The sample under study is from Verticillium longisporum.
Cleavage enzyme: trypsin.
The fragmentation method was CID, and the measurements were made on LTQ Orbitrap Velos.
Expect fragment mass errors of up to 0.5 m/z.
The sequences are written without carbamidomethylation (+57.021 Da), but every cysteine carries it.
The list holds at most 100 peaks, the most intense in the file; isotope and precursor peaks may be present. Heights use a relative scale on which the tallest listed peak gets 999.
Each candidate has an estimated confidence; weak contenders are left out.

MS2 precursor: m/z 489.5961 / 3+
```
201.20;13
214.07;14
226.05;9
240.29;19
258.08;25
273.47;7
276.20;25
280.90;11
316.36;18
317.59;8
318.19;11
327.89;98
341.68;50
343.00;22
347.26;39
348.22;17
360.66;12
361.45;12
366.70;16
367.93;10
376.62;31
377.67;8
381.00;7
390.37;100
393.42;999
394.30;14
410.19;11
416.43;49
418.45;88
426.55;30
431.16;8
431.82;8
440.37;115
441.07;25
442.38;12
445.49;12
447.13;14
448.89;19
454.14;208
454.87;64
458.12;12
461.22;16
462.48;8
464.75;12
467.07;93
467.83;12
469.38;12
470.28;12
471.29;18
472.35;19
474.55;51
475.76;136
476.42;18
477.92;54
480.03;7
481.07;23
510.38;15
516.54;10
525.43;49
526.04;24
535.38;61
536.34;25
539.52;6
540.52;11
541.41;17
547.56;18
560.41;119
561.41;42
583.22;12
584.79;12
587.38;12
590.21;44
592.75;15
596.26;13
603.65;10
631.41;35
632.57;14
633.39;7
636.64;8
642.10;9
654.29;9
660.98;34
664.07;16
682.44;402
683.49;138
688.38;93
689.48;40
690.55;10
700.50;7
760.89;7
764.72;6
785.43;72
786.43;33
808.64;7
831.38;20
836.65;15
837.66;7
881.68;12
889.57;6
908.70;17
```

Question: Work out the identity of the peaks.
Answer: 276.20 [y_2] | 347.26 [y_3] | 390.37 [b_8(2+)] | 393.42 [y_9(2+)] | 454.14 [b_10(2+)] | 467.07 [y_10(2+)] | 525.43 [b_12(2+)] | 535.38 [b_6] | 536.34 [b_6 iso1] | 560.41 [y_6] | 561.41 [y_6 iso1] | 631.41 [y_7] | 632.57 [y_7 iso1] | 682.44 [b_7] | 683.49 [b_7 iso1] | 688.38 [y_8] | 785.43 [y_9] | 786.43 [y_9 iso1]

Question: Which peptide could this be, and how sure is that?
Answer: AGHGLVFPGAAAAAEK (99%)

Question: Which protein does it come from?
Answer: Dihydroorotate dehydrogenase catalytic domain-containing protein (BN1723_002277, A0A0G4L271), residues 982 to 997 (shared; other genes: 3).